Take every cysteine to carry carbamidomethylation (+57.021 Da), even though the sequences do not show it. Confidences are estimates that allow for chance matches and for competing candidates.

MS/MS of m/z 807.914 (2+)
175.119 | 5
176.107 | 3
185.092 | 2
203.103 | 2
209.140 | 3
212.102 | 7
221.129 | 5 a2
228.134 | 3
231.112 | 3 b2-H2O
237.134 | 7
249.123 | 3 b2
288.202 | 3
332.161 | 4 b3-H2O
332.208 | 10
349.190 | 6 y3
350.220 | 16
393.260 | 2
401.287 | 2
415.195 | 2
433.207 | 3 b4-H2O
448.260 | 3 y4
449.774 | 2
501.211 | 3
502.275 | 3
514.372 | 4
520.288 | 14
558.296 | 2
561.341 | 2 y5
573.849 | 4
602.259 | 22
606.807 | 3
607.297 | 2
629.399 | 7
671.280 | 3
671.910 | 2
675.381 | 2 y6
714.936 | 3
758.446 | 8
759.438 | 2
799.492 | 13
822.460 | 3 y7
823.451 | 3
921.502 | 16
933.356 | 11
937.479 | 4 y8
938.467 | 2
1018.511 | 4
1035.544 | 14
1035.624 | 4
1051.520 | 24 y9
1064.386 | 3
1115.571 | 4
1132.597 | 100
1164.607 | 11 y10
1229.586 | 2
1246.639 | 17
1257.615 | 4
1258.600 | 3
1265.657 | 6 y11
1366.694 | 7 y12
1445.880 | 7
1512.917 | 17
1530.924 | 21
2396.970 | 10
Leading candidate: FTTTLNDFNLVAMK
Est. probability: 99%
Chemical formula: C73H115N17O22S; Bond coverage: 10 of 13; Measured neutral mass: 1613.813 Da; Order not shown by the fragments: F1-T2, A12-K14

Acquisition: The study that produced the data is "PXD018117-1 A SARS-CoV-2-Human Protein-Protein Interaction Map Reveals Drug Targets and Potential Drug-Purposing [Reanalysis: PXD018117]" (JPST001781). Enzyme used for proteolysis: trypsin. Spectrometer: Q Exactive Plus.